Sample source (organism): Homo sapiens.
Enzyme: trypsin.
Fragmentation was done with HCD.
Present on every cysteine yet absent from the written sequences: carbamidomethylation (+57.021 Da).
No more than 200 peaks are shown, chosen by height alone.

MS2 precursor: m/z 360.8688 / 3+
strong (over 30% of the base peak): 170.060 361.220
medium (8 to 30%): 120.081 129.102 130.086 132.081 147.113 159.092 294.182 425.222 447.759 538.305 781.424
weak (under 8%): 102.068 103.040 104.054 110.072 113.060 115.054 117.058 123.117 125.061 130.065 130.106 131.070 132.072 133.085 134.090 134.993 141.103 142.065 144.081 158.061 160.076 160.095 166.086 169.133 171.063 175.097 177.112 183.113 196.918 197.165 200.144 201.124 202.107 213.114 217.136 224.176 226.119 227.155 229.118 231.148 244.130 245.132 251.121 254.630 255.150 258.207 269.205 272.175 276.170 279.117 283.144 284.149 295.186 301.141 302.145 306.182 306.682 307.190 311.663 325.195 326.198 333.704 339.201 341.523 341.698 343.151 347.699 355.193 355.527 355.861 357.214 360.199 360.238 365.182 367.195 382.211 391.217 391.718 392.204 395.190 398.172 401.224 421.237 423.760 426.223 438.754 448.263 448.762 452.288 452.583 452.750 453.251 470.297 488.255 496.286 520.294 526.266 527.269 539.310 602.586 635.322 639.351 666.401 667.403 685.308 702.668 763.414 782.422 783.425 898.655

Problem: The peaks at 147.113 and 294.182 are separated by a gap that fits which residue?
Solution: They sit 147.069 apart, and that matches phenylalanine (F) (residue mass 147.068).

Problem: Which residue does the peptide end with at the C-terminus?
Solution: The residue is lysine (K).

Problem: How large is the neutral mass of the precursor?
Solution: From (m/z − 1.00728) × 3 we get 1079.585 Da.

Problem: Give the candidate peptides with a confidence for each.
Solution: WLDKLMFK
ID confidence: 99%

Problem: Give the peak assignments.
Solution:
- 104.054: Imm-M
- 120.081: Imm-F
- 129.102: y1-H2O
- 130.086: y1-NH3
- 130.106: y1-H2O iso1
- 147.113: y1
- 159.092: Imm-W
- 160.095: Imm-W iso1
- 201.124: int. LD-CO
- 213.114: y3++
- 217.136: int. LM-CO
- 229.118: int. LD
- 244.130: int. DK
- 245.132: int. LM
- 251.121: int. MF-CO
- 272.175: a2
- 276.170: y2-H2O
- 279.117: int. MF
- 294.182: y2
- 295.186: y2 iso1
- 325.195: y5-NH3++
- 333.704: y5++
- 355.193: parent-NH3+++
- 355.527: parent-NH3+++ iso1
- 355.861: parent-NH3+++ iso2
- 357.214: int. LDK
- 382.211: y6-H2O++
- 391.217: y6++
- 391.718: y6++ iso1
- 425.222: y3
- 426.223: y3 iso1
- 438.754: y7-H2O++
- 447.759: y7++
- 448.263: y7++ iso1
- 448.762: y7++ iso2
- 470.297: int. LDKL
- 488.255: int. DKLM
- 520.294: y4-H2O
- 526.266: b4-NH3
- 527.269: b4-NH3 iso1
- 538.305: y4
- 539.310: y4 iso1
- 639.351: b5-NH3
- 666.401: y5
- 667.403: y5 iso1
- 763.414: y6-H2O
- 781.424: y6
- 782.422: y6 iso1
- 783.425: y6 iso2

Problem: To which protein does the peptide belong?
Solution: Elongator complex protein 1 (ELP1, O95163), residues 732 to 739.